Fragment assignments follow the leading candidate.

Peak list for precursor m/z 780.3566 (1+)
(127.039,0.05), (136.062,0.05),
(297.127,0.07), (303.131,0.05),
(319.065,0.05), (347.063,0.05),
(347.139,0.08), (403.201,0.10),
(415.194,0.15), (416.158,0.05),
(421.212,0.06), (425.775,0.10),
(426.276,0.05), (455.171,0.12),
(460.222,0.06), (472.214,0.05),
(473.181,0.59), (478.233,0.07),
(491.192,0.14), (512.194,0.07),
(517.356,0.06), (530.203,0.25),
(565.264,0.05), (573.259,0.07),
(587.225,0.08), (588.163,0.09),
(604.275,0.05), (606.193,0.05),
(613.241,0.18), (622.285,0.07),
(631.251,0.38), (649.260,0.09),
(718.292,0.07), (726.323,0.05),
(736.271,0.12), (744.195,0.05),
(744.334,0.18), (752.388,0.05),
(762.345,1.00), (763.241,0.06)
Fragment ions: 762.345 parent-H2O, 473.181 b6-H2O, 631.251 b8-H2O, 530.203 b7-H2O, 491.192 b6, 403.201 y4-H2O, 649.260 b8, 347.139 int(GMGT), 622.285 y7, 478.233 y5, 421.212 y4, 460.222 y5-H2O, 565.264 y6, 604.275 y7-H2O, 303.131 b4
Top hit: GTGSGMGTL
Probability correct: 99%
Other contenders: none
Modified residues: none
Formula: C30H53N9O13S
Theoretical neutral mass: 779.3484 Da
Share of listed intensity explained: 61%
Bond coverage: 6 of 8
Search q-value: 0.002
Order not fixed by the main ion series: G1-T2, G7-T8

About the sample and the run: The sample was sourced from Homo sapiens. Experimental condition: strain: A375; material: melanoma cells; extract: MHC class I immunopeptides (mild acid elution); method: Orbitrap Astral, data dependent acquisition. The analysis was done without digesting the sample with a protease. Tandem mass spectra were obtained by HCD.